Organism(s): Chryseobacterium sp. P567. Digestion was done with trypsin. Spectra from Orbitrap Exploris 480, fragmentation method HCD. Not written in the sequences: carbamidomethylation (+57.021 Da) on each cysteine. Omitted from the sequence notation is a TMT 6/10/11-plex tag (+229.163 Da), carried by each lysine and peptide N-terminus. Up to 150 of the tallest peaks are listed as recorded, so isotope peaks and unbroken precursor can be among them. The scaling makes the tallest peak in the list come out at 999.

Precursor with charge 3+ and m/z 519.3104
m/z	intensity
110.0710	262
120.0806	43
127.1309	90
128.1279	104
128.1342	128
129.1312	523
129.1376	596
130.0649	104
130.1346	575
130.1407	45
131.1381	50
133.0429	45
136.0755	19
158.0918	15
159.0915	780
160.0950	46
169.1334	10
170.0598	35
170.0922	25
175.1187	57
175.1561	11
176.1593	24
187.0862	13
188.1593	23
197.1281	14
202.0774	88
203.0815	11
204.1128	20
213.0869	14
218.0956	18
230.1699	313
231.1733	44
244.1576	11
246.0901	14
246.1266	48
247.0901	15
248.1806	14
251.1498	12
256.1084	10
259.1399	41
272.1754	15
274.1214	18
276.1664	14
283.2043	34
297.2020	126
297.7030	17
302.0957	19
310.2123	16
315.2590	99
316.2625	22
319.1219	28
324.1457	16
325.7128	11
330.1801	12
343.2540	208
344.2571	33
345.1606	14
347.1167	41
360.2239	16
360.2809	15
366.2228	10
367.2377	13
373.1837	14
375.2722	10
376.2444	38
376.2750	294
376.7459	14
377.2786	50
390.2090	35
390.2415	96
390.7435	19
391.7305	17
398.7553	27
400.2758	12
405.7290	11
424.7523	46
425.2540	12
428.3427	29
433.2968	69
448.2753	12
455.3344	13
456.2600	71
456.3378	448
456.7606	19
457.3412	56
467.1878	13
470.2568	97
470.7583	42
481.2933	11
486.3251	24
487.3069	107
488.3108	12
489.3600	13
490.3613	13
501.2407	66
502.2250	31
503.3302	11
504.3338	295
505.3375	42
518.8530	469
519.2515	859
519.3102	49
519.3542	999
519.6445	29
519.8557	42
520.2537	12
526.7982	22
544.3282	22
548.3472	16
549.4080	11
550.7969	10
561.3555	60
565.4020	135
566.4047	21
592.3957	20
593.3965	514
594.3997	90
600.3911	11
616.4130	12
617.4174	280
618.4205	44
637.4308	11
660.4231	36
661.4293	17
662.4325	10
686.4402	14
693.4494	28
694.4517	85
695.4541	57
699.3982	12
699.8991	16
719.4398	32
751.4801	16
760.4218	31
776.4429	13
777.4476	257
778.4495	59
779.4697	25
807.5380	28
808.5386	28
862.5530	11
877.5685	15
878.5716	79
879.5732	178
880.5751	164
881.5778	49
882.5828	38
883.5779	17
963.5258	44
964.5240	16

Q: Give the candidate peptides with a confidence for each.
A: ILHWCLQK
ID confidence: almost certain
Could also be: none found

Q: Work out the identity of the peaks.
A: 376.28 (y1), 504.33 (y2), 617.42 (y3), 777.45 (y4), 963.53 (y5), 550.80 (y6++), 343.25 (b1), 456.34 (b2), 593.40 (b3), 297.20 (b3++), 779.47 (b4), 390.24 (b4++), 470.26 (b5++), 526.80 (b6++), 486.33 (y2-H2O), 487.31 (y2-NH3), 244.16 (y2-NH3++), 600.39 (y3-NH3), 760.42 (y4-NH3), 315.26 (a1), 428.34 (a2), 565.40 (a3), 751.48 (a4), 519.31 (parent+++), 246.13 (int. CL-CO), 251.15 (int. LH), 274.12 (int. CL), 319.12 (int. WC-CO), 324.15 (int. HW), 347.12 (int. WC), 110.07 (imm H), 133.04 (imm C(cam)), 159.09 (imm W), 230.17 (intact tag), 127.13 (tag reporter), 128.13 (tag reporter), 128.13 (tag reporter), 129.13 (tag reporter), 129.14 (tag reporter), 130.13 (tag reporter), 130.14 (tag reporter), 131.14 (tag reporter), 160.10 (imm W iso1), 231.17 (intact tag iso1), 297.70 (b3++ iso1), 316.26 (a1 iso1), 344.26 (b1 iso1), 377.28 (y1 iso1), 390.74 (b4++ iso1), 457.34 (b2 iso1), 470.76 (b5++ iso1), 488.31 (y2-NH3 iso1), 505.34 (y2 iso1), 519.64 (parent+++ iso1), 566.40 (a3 iso1), 594.40 (b3 iso1), 618.42 (y3 iso1), 778.45 (y4 iso1), 964.52 (y5 iso1)

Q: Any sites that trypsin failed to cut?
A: No.

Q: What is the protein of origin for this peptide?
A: Exonuclease domain-containing protein (CRDW_34300, A0ABN7CHZ9, Chryseobacterium gambrini), residues 175 to 182.

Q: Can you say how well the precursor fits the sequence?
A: Calculated m/z: 519.3110; error: -1.1 ppm.

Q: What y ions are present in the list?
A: y1, y2, y3, y4, y5 and y6.